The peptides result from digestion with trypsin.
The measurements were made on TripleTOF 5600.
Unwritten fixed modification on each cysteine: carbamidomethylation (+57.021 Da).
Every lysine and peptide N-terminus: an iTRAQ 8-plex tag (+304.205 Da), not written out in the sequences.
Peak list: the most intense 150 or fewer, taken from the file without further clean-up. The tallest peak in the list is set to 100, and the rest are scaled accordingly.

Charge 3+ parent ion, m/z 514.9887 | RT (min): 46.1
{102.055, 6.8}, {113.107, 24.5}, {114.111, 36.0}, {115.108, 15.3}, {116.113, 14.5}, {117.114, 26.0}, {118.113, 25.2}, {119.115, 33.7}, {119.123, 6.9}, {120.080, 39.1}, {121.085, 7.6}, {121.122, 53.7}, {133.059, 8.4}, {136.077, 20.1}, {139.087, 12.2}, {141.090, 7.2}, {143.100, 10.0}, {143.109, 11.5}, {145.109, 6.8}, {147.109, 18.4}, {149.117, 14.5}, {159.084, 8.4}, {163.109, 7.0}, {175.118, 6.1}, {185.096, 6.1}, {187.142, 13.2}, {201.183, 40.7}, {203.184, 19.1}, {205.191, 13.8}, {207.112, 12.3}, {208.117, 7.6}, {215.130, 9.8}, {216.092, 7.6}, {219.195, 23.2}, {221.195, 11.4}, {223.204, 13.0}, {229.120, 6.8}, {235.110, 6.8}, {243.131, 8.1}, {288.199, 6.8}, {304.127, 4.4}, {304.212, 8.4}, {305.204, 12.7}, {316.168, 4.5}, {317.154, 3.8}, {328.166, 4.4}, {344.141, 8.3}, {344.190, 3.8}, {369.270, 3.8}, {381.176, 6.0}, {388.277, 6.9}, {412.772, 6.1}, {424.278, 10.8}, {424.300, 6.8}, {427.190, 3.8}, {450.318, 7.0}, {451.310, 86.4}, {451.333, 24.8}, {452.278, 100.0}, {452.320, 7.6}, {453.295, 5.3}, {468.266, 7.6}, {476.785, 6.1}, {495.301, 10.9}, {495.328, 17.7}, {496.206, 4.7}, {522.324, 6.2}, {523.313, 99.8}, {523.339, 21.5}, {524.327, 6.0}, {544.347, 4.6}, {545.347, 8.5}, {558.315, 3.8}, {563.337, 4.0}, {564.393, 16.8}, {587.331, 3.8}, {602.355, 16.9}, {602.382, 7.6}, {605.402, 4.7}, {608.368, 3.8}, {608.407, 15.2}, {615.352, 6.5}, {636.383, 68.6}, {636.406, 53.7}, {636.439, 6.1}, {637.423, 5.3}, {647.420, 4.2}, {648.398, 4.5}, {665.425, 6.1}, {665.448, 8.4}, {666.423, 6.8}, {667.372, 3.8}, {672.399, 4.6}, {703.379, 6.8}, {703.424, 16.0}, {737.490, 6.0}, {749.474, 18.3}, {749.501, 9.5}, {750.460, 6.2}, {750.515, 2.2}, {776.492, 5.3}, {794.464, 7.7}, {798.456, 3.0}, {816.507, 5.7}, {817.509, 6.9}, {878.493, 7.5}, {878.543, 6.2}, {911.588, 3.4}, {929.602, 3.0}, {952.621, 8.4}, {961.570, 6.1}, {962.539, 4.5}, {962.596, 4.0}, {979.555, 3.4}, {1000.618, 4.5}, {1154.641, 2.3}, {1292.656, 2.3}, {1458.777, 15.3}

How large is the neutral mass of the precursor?
From (m/z − 1.00728) × 3 we get 1541.944 Da.

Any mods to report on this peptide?
The answer is no.

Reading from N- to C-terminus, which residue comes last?
Residue: lysine (K).

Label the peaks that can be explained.
451.310  y1
564.393  y2
665.448  y3
794.464  y4
452.278  b1
523.313  b2
636.406  b3
749.474  b4
878.543  b5
979.555  b6
647.420  y3-H2O
648.398  y3-NH3
776.492  y4-H2O
961.570  b6-H2O
424.278  a1
495.328  a2
608.407  a3
102.055  Imm-E
305.204  cleaved tag
113.107  reporter
114.111  reporter
115.108  reporter
116.113  reporter
117.114  reporter
118.113  reporter
119.115  reporter
119.123  reporter
121.122  reporter
452.320  y1 13C

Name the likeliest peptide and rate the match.
FALLETIK
Confidence: 99%

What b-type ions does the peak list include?
b1, b2, b3, b4, b5 and b6.